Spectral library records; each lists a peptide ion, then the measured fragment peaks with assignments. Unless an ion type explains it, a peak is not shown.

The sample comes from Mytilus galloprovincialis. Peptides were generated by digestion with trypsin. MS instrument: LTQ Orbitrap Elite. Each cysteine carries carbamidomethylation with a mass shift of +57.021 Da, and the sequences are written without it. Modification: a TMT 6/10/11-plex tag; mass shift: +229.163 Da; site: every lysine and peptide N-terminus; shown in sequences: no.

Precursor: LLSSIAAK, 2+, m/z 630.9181
(230.170; 100) <intact tag>
(315.259; 30) <a1+>
(343.254; 51) <b1+>
(376.275; 23) <y1+>
(428.344; 6) <a2+>
(447.312; 23) <y2+>
(456.338; 19) <b2+>
(515.378; 6) <a3+>
(518.349; 26) <y3+>
(543.370; 18) <b3+>
(612.392; 6) <b4-H2O+>
(715.494; 13) <a5+>
(718.464; 14) <y5+>
(743.487; 24) <b5+>
(805.497; 40) <y6+>
(814.525; 29) <b6+>
(885.562; 16) <b7+>
(918.580; 46) <y7+>
Confidence: almost certain

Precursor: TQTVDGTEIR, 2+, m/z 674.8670
(158.092; 12) <y1-NH3+>
(175.119; 53) <y1+>
(230.170; 64) <intact tag>
(271.177; 12) <y2-NH3+>
(288.203; 39) <y2+>
(303.223; 11) <a1+>
(331.218; 26) <b1+>
(560.323; 24) <b3+>
(575.315; 100) <y5+>
(659.391; 12) <b4+>
(774.422; 44) <b5+>
(831.436; 20) <b6+>
(890.455; 20) <y8+>
(932.484; 13) <b7+>
(1018.515; 21) <y9+>
(1033.533; 25) <a8+>
(1061.531; 32) <b8+>
Confidence: almost certain

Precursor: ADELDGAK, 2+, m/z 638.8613
(230.170; 100) <intact tag>
(376.275; 24) <y1+>
(416.234; 41) <b2+>
(504.335; 56) <y3+>
(517.281; 12) <a3+>
(545.278; 31) <b3+>
(619.362; 18) <y4+>
(658.359; 11) <b4+>
(732.446; 13) <y5+>
(773.389; 71) <b5+>
(830.409; 22) <b6+>
(861.485; 27) <y6+>
(873.447; 9) <a7+>
(901.443; 11) <b7+>
(976.511; 16) <y7+>
Confidence: almost certain

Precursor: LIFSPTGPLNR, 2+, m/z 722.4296
(175.119; 29) <y1+>
(230.170; 100) <intact tag>
(272.135; 12) <y2-NH3+>
(315.260; 45) <a1+>
(343.255; 63) <b1+>
(428.345; 8) <a2+>
(456.339; 43) <b2+>
(482.273; 10) <y4-NH3+>
(499.299; 7) <y4+>
(539.293; 10) <y5-NH3+>
(556.322; 10) <y5+>
(603.407; 33) <b3+>
(662.443; 8) <a4+>
(672.427; 7) <b4-H2O+>
(690.439; 55) <b4+>
(737.398; 25) <y7-NH3+>
(754.420; 35) <y7+>
(824.431; 10) <y8-NH3+>
(841.454; 31) <y8+>
(888.540; 14) <b6+>
(945.561; 37) <b7+>
(988.523; 74) <y9+>
(1101.607; 75) <y10+>
Confidence: almost certain